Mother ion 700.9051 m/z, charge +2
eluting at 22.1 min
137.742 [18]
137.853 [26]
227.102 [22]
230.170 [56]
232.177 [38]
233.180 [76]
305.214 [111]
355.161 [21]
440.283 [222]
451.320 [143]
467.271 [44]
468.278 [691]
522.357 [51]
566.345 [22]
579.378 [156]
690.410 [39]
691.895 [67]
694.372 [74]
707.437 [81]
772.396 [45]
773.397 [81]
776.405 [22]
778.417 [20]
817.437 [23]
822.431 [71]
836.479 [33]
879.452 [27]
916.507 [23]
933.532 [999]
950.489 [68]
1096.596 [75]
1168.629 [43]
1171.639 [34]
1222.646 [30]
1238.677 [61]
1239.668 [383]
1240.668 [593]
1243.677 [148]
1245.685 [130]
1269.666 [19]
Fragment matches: 933.532 -> y6, 468.278 -> b1, 440.283 -> a1, 579.378 -> y3, 451.320 -> y1, 305.214 -> cleaved tag, 707.437 -> y4, 694.372 -> b3, 822.431 -> b4, 950.489 -> b6, 691.895 -> prec-H2O 2+, 522.357 -> y2, 467.271 -> y6 2+, 690.410 -> y4-NH3, 836.479 -> y5, 879.452 -> b5, 916.507 -> y6-NH3, 227.102 -> internal-PE, 355.161 -> internal-PEQ
First choice: [TMTpro]-YPEQGAK[TMTpro] (prob. 0.99)
Precursor mass error: -0.0 ppm
Bonds covered: 6 of 6
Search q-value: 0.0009
Protein: Protein unc-80 homolog (Unc80, Q8BLN6)
Neutral mass: 1399.796 Da
Order taken from the database: none

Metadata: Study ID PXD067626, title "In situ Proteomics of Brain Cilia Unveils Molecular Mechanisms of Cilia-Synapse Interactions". Species: Mus musculus. Recorded for this sample: extract: streptavidin-enriched biotinylated proteins; fraction: fraction 4. Peptides were generated by digestion with trypsin. Peptide fragmentation: HCD.